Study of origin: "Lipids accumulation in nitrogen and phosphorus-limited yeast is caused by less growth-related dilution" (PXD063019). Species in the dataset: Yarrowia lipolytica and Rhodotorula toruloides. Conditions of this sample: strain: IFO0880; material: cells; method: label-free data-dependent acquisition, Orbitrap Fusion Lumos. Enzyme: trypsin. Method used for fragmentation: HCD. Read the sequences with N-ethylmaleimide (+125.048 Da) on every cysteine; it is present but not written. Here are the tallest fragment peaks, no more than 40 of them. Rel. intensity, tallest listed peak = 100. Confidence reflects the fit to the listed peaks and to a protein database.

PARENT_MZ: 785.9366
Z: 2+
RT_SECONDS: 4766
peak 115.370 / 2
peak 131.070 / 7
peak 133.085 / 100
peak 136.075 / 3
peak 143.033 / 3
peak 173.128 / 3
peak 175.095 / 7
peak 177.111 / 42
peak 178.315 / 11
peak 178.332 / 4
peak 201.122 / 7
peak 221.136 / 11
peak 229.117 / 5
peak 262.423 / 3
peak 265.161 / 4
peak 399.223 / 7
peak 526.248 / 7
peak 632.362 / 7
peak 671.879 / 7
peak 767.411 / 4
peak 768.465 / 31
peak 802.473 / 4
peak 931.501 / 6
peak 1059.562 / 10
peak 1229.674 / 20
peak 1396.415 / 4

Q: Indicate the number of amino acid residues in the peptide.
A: Number of residues: 15.

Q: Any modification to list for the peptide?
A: No.

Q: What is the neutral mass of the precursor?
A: Mass (neutral) 1569.859 Da, computed as (m/z − 1.00728) × 2.

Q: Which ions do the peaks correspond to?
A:
- y6, 632.362
- y8, 802.473
- y9, 931.501
- y10, 1059.562
- y12, 1229.674
- y13++, 671.879
- b2, 229.117
- b4, 399.223
- a2, 201.122

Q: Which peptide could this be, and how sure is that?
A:
1. DIIGLQEGLGVESLK: secure